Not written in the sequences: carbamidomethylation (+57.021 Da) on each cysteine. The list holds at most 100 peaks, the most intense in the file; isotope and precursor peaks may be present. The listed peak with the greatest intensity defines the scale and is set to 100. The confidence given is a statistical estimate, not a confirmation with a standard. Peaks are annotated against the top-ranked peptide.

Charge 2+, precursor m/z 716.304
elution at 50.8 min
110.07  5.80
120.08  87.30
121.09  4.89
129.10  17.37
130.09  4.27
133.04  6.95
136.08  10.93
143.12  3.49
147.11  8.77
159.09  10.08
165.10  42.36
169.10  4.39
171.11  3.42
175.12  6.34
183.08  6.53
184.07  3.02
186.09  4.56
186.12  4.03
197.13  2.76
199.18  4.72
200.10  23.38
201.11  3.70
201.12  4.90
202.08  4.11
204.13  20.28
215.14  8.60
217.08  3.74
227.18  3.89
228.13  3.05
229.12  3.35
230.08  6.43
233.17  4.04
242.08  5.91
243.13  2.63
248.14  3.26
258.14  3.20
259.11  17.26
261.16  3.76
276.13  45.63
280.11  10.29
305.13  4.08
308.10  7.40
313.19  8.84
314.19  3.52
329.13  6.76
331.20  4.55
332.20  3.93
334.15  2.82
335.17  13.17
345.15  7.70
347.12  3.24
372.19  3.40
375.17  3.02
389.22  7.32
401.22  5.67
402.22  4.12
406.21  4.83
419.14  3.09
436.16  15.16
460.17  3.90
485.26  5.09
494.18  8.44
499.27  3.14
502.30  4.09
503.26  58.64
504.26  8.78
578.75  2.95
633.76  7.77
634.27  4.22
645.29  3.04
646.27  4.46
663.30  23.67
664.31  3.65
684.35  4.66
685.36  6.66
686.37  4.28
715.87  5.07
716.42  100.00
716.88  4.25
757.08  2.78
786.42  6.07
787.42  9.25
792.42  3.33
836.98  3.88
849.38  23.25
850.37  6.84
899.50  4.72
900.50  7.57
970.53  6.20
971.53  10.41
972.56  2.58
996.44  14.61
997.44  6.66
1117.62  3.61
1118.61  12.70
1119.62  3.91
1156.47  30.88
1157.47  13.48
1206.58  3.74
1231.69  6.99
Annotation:
120.08,Imm-F
503.26,y5+
276.13,b2+
1156.47,y9+
663.30,y6+
849.38,y7+
204.13,y2+
129.10,y1-H2O+
259.11,b2-NH3+
436.16,b3+
996.44,y8+
1157.47,y9+ M+1
335.17,y3+
280.11,internal CF-CO
159.09,Imm-W
504.26,y5+ M+1
147.11,y1+
494.18,internal CFW
308.10,internal CF
133.04,Imm-C(cam)
850.37,y7+ M+1
329.13,internal CPA
121.09,Imm-F M+1
406.21,y4+
646.27,y6-NH3+
169.10,internal PA
130.09,y1-NH3+
186.12,y2-H2O+
248.14,a2+
347.12,internal WC
419.14,b3-NH3+
578.75,y9++
334.15,internal FW
What it could be:
* FQCFWCPAMGK	very high
Monoisotopic mass: 1430.5934 Da; Bonds covered: 9 of 10; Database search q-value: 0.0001; Protein's organism: Psylliodes chrysocephalus; Measured neutral mass: 1430.593 Da; Order taken from the database: F1-Q2
Another precursor seems to contribute: AQLFALTGVQPER [z=2] - y1+ 175.12, b2+ 200.10, b3+ 313.19, y3+ 401.22, y6+ 685.36, y7+ 786.42, y9+ 970.53

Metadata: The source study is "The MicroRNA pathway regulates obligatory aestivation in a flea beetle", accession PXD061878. The sample derives from Psylliodes chrysocephalus. Recorded for this sample: material: whole body, adult females (pool of 4). Enzyme: trypsin. MS instrument: Q Exactive | fragmentation: HCD.